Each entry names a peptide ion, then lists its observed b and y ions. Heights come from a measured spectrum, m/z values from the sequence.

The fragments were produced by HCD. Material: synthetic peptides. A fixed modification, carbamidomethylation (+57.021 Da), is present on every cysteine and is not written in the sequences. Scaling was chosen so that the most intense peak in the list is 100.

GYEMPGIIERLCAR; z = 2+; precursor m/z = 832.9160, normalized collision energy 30
175.119:29 = y1
221.092:29 = b2
350.135:57 = b3
592.832:29 = y10^2
658.352:100 = y11^2

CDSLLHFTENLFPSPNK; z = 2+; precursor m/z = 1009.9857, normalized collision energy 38
147.113:9 = y1
261.156:24 = y2
276.065:22 = b2
358.208:100 = y3
363.097:43 = b3
445.241:23 = y4
476.181:12 = b4
542.293:54 = y5
589.265:10 = b5
609.266:2 = b10^2
689.362:15 = y6
715.857:3 = y12^2
726.324:27 = b6
873.392:19 = b7
916.489:3 = y8
974.440:8 = b8
1045.531:3 = y9
1103.483:8 = b9
1146.579:7 = y10
1217.526:20 = b10
1293.647:9 = y11
1330.610:11 = b11
1430.706:3 = y12
1477.678:2 = b12

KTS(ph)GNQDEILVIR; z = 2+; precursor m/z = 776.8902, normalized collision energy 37
175.119:54 = y1
230.150:23 = b2
288.203:32 = y2
387.271:31 = y3
397.148:3 = b3
470.674:2 = b8^2
500.355:39 = y4
568.213:4 = b5
613.440:39 = y5
696.271:4 = b6
742.482:69 = y6
811.298:4 = b7
857.509:42 = y7
940.341:5 = b8
985.568:34 = y8
1053.425:4 = b9
1099.611:19 = y9
1156.632:100 = y10
1323.630:3 = y11

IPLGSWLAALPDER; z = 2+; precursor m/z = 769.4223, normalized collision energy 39
175.119:25 = y1
211.144:42 = b2
304.162:100 = y2
324.228:2 = b3
381.250:6 = b4
419.188:2 = y3
468.282:3 = b5
516.241:23 = y4
629.325:10 = y5
654.361:5 = b6
700.362:21 = y6
712.880:1 = y13^2
771.400:41 = y7
884.484:29 = y8
1070.563:15 = y9
1157.595:10 = y10
1214.616:30 = y11
1327.700:16 = y12
1424.753:4 = y13

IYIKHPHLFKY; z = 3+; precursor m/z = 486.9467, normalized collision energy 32
182.081:100 = y1
277.155:30 = b2
310.176:56 = y2
402.724:12 = y6^2
445.256:9 = b7^2
457.245:10 = y3
471.253:11 = y7^2
535.301:16 = y8^2
570.329:15 = y4
591.843:26 = y9^2
673.374:24 = y10^2
707.388:17 = y5
804.440:51 = y6
889.504:13 = b7
941.499:17 = y7
1069.594:10 = y8

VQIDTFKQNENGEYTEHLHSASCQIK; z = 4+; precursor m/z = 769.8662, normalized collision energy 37
147.113:22 = y1
228.134:100 = b2
260.197:13 = y2
341.218:3 = b3
388.255:5 = y3
465.727:6 = y8^2
522.269:3 = y9^2
548.286:9 = y4
590.798:11 = y10^2
602.304:7 = b10^2
635.318:14 = y5
655.320:3 = y11^2
705.843:8 = y12^2
706.355:19 = y6
752.357:3 = b13^2
787.375:13 = y13^2
791.701:2 = y20^3
793.387:38 = y7
851.896:2 = y14^2
874.406:2 = y22^3
880.407:12 = y15^2
912.749:2 = y23^3
930.446:47 = y8
937.429:7 = y16^2
950.443:3 = y24^3
1001.950:5 = y17^2
1043.530:18 = y9
1058.971:5 = y18^2
1123.001:3 = y19^2
1180.589:11 = y10
1187.048:2 = y20^2
1260.582:2 = y21^2
1309.632:4 = y11
1368.620:2 = y23^2
1410.679:6 = y12

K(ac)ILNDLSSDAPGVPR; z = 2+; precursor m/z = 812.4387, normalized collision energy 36
175.119:7 = y1
272.172:34 = y2
284.197:45 = b2
371.240:3 = y3
397.281:10 = b3
428.262:6 = y4
525.314:54 = y5
596.352:100 = y6
626.351:4 = b5
711.378:7 = y7
798.410:17 = y8
885.442:50 = y9
998.527:38 = y10
1113.553:24 = y11
1227.596:40 = y12
1340.680:52 = y13
1453.765:5 = y14

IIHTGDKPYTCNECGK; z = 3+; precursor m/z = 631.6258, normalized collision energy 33
147.113:14 = y1
204.134:23 = y2
227.175:14 = b2
364.165:32 = y3
364.234:51 = b3
384.144:3 = y6^2
431.743:3 = b8^2
434.668:3 = y7^2
465.282:7 = b4
493.208:9 = y4
564.726:23 = y9^2
607.250:17 = y5
628.774:10 = y10^2
637.330:6 = b6
686.287:3 = y11^2
714.798:32 = y12^2
765.322:100 = y13^2
767.281:30 = y6
833.851:71 = y14^2
845.372:3 = b14^2
868.329:48 = y7
890.393:6 = y15^2
1025.542:3 = b9
1031.392:22 = y8
1128.445:61 = y9
1256.540:6 = y10
1428.588:6 = y12

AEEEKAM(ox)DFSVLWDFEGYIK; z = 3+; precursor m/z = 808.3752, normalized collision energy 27
147.113:10 = y1
201.087:9 = b2
260.197:8 = y2
423.260:3 = y3
460.687:3 = b8^2
480.282:9 = y4
529.253:6 = y8^2
534.221:5 = b9^2
577.737:14 = b10^2
585.795:6 = y9^2
587.267:4 = b5
609.324:7 = y5
627.271:9 = b11^2
658.304:2 = b6
683.813:4 = b12^2
752.380:19 = y12^2
756.393:30 = y6
776.853:5 = b13^2
805.340:6 = b7
871.420:58 = y7
883.411:3 = y14^2
920.367:11 = b8
1047.498:6 = y17^2
1057.499:100 = y8
1067.435:7 = b9
1112.019:3 = y18^2
1154.467:14 = b10
1170.583:39 = y9
1253.535:23 = b11
1269.651:6 = y10
1356.683:7 = y11
1366.620:11 = b12